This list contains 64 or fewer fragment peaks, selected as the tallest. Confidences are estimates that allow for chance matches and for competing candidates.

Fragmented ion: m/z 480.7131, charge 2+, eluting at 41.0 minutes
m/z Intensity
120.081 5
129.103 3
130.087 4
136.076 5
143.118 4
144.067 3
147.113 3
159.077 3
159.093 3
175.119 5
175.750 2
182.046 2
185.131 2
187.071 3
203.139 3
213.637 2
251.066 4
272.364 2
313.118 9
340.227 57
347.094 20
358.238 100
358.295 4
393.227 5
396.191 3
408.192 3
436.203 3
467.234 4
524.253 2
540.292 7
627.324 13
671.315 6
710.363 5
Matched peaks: 120.081 immonium F, 159.077 a2, 175.119 y1, 187.071 b2, 393.227 y3, 540.292 y4, 627.324 y5, 710.363 y6-64
Peptide call: ADM[+15.9949]SFFAR (prob. 90%)
Mods: oxidation on M3
Calculated mass: 959.4171 Da
Matched intensity: 15%
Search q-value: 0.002
Source protein: Dihydrofolate reductase (AO090011000807, Q2TZL3)
Protein's organism: Aspergillus oryzae
Stretches of unproven order: A1-D2, F6-A7

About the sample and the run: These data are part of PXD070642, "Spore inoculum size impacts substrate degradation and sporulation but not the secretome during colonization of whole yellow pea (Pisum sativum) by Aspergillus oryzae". Species in the dataset: Lathyrus oleraceus and Aspergillus oryzae RIB40. Experimental condition: material: aqueous extract of colonized pea; time: 7 days; medium: whole yellow pea (solid-state fermentation). The protease used was trypsin. Acquired on Orbitrap Exploris 480.